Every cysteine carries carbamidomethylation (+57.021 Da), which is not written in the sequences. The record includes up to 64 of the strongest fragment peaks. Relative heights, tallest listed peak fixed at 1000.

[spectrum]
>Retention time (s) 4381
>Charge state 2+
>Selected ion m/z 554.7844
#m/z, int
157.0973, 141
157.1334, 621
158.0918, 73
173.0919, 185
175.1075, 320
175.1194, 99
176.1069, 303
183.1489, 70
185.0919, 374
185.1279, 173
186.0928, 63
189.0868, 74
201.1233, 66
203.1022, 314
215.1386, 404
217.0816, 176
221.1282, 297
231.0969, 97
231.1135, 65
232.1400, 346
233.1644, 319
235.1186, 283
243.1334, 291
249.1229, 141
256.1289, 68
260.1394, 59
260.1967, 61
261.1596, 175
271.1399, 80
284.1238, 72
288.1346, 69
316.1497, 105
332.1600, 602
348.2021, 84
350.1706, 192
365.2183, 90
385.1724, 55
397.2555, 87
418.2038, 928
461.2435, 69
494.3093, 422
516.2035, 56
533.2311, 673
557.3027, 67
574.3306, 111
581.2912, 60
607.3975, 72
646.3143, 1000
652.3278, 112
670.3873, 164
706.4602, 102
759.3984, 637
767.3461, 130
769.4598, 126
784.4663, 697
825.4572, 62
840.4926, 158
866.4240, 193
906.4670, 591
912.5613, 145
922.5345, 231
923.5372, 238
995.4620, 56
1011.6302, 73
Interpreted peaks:
- 158.09: y(1)-NH3
- 175.11: a(2)
- 175.12: y(1)
- 185.09: b(2)-H2O
- 186.09: b(2)-H2O iso1
- 203.10: b(2)
- 221.13: int. TF-CO
- 231.11: int. TF-H2O
- 232.14: y(2)
- 233.16: int. FL-CO
- 249.12: int. TF
- 261.16: int. FL
- 332.16: b(3)-H2O
- 350.17: b(3)
- 418.20: y(4)
- 516.20: y(5)-NH3
- 533.23: y(5)
- 646.31: y(6)
- 759.40: y(7)
- 906.47: y(8)
Sequence: TTFLIDGEGR
Probability: 99%
Chemical formula: C48H77N13O17; Explained intensity: 51%; Backbone bonds with an ion: 7 of 9; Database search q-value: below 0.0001; Precursor neutral mass: 1107.554 Da; Residues the ladder does not order: G7-E8
Likely interfering peptide: AISEVLPHLK, charge 2, m/z 553.83; its peaks: b(2) 185.13, y(2) 260.20, y(3) 397.26, y(4) 494.31, y(6) 706.46, y(8) 922.53

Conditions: The study's record names Alteromonas macleodii and Ruegeria pomeroyi DSS-3. Recorded for this sample: strain: DSS-3; material: cells; medium: glucose + acetate. For digestion, trypsin was used. Instrument for these spectra: Orbitrap Fusion.